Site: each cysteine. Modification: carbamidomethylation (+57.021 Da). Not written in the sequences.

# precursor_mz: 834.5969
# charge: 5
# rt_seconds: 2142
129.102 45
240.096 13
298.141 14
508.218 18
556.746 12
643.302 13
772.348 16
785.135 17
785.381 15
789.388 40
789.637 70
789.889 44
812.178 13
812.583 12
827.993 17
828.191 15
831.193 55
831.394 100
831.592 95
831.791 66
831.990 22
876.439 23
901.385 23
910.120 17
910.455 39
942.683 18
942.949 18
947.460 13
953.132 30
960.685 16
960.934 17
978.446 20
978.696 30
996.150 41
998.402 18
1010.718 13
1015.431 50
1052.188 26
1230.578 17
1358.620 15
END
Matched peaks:
y23+++	876.439
y24+++	910.120
y25+++	953.132
y26+++	996.150
y28+++	1052.188
b5	643.302
b6	772.348
b7	901.385
b8	1015.431
b8++	508.218
b9++	556.746
b2-H2O	240.096
b8-NH3	998.402
prec-NH3^5	831.193
internal PAE	298.141
prec-NH3^5 iso1	831.394
prec-NH3^5 iso2	831.592
prec-NH3^5 iso3	831.791
y24+++ iso1	910.455
Peptide: [+42.0106]-SQKQEEENPAEETGEEKQDTQEKEGILPERAEEAKL - 0.90
PTMs: acetylation on the N-terminus; Formula: C172H278N48O72; Share of listed intensity explained: 58%; Bond coverage: 9 of 35; Protein's organism: Homo sapiens; Observed mass: 4167.948 Da

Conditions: Sampled organism(s): Homo sapiens. Peptide fragmentation: HCD.